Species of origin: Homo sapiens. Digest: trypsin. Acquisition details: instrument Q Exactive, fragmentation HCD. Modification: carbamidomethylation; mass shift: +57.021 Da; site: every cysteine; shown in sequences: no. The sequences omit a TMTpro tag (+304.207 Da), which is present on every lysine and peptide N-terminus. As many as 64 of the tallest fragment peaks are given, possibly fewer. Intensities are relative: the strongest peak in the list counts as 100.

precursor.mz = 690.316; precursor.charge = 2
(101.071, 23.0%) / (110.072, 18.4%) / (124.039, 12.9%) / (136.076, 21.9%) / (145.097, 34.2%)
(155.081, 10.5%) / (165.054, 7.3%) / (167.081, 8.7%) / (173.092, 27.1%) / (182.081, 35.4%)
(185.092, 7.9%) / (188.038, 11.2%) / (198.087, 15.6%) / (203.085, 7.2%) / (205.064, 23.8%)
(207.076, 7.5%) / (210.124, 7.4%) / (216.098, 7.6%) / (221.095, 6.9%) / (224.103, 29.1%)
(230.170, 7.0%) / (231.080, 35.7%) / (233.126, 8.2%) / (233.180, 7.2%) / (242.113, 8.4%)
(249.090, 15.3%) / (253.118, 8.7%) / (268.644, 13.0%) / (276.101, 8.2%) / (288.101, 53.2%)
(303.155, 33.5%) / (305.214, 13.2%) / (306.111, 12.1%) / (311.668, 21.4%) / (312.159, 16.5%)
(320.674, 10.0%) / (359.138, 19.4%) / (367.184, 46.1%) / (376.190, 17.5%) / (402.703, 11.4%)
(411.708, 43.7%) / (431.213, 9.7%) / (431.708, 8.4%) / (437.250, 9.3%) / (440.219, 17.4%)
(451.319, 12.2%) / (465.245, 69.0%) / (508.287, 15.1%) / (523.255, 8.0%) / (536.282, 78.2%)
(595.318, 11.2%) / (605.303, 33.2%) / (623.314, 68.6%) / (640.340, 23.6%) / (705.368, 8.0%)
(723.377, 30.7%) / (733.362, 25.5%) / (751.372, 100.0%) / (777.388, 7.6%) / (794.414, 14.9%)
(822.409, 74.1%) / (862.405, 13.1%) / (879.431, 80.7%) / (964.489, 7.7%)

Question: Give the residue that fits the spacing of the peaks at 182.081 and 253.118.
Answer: Peak-to-peak difference 71.037; matches alanine (A), residue mass 71.037.

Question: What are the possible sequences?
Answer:
  CASQSGMTAY (prob. 0.99)

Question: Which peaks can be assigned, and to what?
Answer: b4+ 751.372, b2+ 536.282, b1+ 465.245, b3+ 623.314, y1+ 182.081, b3-H2O+ 605.303, a4+ 723.377, b4-H2O+ 733.362, imm Q 101.071, imm Y 136.076, a2+ 508.287, tag ion 305.214, a3+ 595.318, a1+ 437.250, y2+ 253.118, int. SGM 276.101

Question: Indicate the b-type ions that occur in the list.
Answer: b1, b2, b3 and b4.